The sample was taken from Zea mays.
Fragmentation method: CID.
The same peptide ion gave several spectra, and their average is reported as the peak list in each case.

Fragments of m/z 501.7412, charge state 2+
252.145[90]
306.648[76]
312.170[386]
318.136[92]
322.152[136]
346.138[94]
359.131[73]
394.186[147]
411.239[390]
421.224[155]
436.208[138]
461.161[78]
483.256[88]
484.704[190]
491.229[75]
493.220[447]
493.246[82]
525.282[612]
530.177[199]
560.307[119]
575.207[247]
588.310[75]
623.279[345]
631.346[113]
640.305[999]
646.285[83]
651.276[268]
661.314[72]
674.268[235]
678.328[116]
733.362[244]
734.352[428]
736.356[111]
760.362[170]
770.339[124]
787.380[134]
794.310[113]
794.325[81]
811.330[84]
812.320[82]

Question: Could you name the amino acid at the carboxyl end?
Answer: The residue is arginine (R).

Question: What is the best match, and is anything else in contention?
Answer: QSFDNVHR (prob. 99%)

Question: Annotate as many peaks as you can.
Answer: 312.170 y2, 346.138 b3-NH3, 394.186 y6(2+), 411.239 y3, 461.161 b4-NH3, 493.220 prec-NH3(2+), 525.282 y4, 575.207 b5-NH3, 623.279 y5-NH3, 640.305 y5, 674.268 b6-NH3, 770.339 y6-NH3, 787.380 y6, 811.330 b7-NH3, 812.320 b7-NH3 isotope

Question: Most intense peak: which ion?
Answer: m/z 640.305 is y5: the last 5 residues (DNVHR), charge 1+.

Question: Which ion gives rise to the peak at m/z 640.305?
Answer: The signal at m/z 640.305 corresponds to y5, namely the last 5 residues (DNVHR), charge 1+.